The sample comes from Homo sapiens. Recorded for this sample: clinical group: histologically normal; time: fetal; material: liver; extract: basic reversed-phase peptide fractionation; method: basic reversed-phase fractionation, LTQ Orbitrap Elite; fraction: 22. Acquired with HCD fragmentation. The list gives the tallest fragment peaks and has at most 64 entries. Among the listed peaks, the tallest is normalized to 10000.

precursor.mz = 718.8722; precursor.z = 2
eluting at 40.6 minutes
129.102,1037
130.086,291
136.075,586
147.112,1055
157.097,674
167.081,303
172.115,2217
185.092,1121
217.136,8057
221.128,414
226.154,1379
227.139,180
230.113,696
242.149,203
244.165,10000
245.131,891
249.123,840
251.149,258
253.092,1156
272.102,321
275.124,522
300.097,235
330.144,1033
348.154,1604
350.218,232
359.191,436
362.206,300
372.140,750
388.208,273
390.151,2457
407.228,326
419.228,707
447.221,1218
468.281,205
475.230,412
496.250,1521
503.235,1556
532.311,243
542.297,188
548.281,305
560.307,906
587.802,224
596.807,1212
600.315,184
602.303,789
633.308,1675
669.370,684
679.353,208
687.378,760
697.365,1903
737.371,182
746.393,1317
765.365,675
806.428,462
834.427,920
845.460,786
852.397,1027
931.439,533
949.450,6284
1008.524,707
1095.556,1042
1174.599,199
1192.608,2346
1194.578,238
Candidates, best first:
  MIPSYVLHHDPK: near certain, 99%
Modifications: none; Chemical formula: C66H101N17O17S; Theoretical neutral mass: 1435.7282 Da; Protein's organism: Homo sapiens; Neutral mass: 1435.730 Da; Stretches of unproven order: M1-I2
Labelled peaks:
y(1)-H2O 129.102
y(1)-NH3 130.086
Y immonium 136.075
y(1) 147.112
int(PS-CO) 157.097
int(PS-H2O) 167.081
int(PS) 185.092
a(2) 217.136
y(2)-H2O 226.154
y(2)-NH3 227.139
y(2) 244.165
b(2) 245.131
int(LH) 251.149
int(HD) 253.092
int(HH) 275.124
int(PSY-H2O) 330.144
int(PSY) 348.154
int(VLH) 350.218
y(3) 359.191
int(LHH) 388.208
int(HHD) 390.151
int(PSYV) 447.221
y(4) 496.250
int(LHHD) 503.235
y(9)++ 548.281
int(PSYVL) 560.307
y(10)-H2O++ 587.802
y(10)++ 596.807
y(5) 633.308
int(PSYVLH) 697.365
y(6) 746.393
y(7) 845.460
y(8) 1008.524
y(9) 1095.556
y(10)-H2O 1174.599
y(10) 1192.608